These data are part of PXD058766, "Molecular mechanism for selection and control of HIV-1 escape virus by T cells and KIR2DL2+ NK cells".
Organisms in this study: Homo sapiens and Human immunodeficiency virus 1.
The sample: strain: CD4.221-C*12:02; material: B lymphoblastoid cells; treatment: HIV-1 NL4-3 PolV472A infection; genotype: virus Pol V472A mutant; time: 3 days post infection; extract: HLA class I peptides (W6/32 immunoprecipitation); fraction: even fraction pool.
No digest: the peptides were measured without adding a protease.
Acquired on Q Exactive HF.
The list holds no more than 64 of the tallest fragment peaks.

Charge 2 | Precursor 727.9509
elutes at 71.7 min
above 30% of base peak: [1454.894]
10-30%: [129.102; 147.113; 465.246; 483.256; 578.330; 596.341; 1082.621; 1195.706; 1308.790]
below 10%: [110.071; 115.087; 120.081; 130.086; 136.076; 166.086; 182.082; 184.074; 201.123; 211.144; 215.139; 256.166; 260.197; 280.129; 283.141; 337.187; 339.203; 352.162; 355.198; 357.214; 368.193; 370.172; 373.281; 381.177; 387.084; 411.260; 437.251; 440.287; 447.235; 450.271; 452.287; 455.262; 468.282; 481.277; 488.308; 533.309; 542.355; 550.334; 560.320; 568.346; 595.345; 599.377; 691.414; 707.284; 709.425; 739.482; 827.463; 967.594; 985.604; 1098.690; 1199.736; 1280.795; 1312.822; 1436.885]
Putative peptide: AAITILRIDDLIK
Probability correct: 99%
Could also be: none in contention
Modified residues: none
Molecular formula: C66H119N17O19
Monoisotopic mass: 1453.8868 Da
Error: +0.3 ppm
Share of listed intensity explained: 62%
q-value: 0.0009
Source protein: T-complex protein 1 subunit alpha (TCP1, P17987)
Residues whose order the peaks leave open: L6-R7, I8-D9
Marked peaks:
prec: 1454.894
b10: 1082.621
b11: 1195.706
b12: 1308.790
y1: 147.113
y1-H2O: 129.102
y3: 373.281
b9: 967.594
y1-NH3: 130.086
y2: 260.197
y10: 1199.736
y4: 488.308
a12: 1280.795
y8: 985.604
y11: 1312.822
a2: 115.087
y9: 1098.690
b4-H2O: 339.203
b4: 357.214
b5-H2O: 452.287
b7: 739.482
b3: 256.166